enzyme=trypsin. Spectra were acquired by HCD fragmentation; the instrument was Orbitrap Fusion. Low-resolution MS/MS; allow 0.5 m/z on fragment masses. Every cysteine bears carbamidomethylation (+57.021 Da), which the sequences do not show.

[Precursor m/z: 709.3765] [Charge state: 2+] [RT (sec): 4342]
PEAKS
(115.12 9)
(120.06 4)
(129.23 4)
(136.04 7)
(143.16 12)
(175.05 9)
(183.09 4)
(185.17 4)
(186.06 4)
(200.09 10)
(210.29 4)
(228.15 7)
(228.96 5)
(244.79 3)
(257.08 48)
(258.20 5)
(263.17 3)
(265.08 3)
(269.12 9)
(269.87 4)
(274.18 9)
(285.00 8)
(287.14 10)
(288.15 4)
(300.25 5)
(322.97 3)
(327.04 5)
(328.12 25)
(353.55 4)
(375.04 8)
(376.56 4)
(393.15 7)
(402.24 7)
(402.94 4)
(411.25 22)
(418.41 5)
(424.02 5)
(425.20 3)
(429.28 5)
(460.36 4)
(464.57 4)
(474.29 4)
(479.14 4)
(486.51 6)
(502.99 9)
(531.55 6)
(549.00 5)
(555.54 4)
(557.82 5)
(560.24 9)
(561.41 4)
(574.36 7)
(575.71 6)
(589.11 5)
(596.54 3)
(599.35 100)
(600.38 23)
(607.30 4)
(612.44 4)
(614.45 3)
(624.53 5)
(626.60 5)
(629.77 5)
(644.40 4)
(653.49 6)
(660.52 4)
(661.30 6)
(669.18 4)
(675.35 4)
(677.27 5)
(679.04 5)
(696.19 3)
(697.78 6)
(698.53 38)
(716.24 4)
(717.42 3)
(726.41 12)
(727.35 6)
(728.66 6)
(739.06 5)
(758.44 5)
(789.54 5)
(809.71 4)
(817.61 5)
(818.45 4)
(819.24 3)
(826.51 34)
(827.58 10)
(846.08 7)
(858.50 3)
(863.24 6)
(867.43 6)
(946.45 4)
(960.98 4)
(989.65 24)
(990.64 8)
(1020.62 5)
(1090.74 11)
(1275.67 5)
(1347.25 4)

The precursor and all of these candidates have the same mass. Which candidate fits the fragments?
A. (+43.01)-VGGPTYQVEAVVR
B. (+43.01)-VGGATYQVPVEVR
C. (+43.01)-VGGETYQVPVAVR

The answer is B. b and y ion matches: 6 for A, 15 for B and 6 for C.

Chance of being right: 90%
Matched peaks: y1 (175.05), y2 (274.18), y5 (599.35), y6 (698.53), y7 (826.51), y8 (989.65), y9 (1090.74), y12 (1275.67), b1 (143.16), b2 (200.09), b3 (257.08), b4 (328.12), b5 (429.28), b5-H2O (411.25), b6-H2O (574.36), a1 (115.12), a4 (300.25), imm(Y) (136.04), y5 isotope (600.38), y7 isotope (827.58), y8 isotope (990.64)